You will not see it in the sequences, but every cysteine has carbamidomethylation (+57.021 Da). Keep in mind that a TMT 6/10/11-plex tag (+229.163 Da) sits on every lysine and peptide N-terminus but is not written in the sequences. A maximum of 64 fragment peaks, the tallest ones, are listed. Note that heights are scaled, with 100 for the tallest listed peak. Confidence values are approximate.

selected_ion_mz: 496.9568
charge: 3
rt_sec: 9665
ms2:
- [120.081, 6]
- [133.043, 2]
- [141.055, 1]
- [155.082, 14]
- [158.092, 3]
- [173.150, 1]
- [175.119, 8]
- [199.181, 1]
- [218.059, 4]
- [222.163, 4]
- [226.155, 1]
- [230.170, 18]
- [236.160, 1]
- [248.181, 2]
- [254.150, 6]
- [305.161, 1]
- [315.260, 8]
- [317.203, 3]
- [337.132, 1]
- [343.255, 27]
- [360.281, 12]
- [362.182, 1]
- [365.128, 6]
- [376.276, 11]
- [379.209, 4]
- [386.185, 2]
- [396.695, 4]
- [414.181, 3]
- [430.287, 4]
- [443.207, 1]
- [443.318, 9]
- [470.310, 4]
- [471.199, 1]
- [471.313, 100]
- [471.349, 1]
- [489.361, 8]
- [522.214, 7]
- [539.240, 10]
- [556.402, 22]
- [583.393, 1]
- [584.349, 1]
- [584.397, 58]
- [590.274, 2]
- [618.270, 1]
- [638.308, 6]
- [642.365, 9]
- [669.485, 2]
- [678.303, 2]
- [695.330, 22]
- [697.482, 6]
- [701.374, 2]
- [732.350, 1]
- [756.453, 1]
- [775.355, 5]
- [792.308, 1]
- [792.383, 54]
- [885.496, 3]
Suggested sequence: LQLIPGVCGFR
Confidence: 99%
Error: +0.0 ppm
Explained intensity: 84%
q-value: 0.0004
Protein: Kynureninase (KYNU, Q16719)
Position in protein: 320-330
Organism: Homo sapiens
Observed mass: 1487.849 Da
Order not fixed by the main ion series: G9-F10
Peaks accounted for: imm(F) = 120.081, imm(C(cam)) = 133.043, internal-PG = 155.082, y1-NH3 = 158.092, y1 = 175.119, internal-CG = 218.059, intact tag = 230.170, internal-PGV = 254.150, y2-NH3 = 305.161, a1 = 315.260, b1 = 343.255, y3-NH3 = 362.182, internal-CGF = 365.128, y3 = 379.209, y7++ = 396.695, internal-PGVC = 414.181, a2 = 443.318, internal-PGVCG = 471.199, b2 = 471.313, y4-NH3 = 522.214, y4 = 539.240, a3 = 556.402, b3 = 584.397, internal-PGVCGF = 618.270, y5 = 638.308, a4 = 669.485, y6-NH3 = 678.303, y6 = 695.330, b4 = 697.482, y7-NH3 = 775.355, y7 = 792.383

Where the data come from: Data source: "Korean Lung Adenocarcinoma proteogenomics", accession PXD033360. The sample was taken from Homo sapiens. Sample details: material: lung tissue; clinical group: never-smoker lung adenocarcinoma without EGFR or ALK alteration; extract: tryptic peptides, high-pH reversed-phase fraction, global proteome; fraction: 6. Digested with trypsin. The mass spectrometer used was Q Exactive, with HCD as the fragmentation method.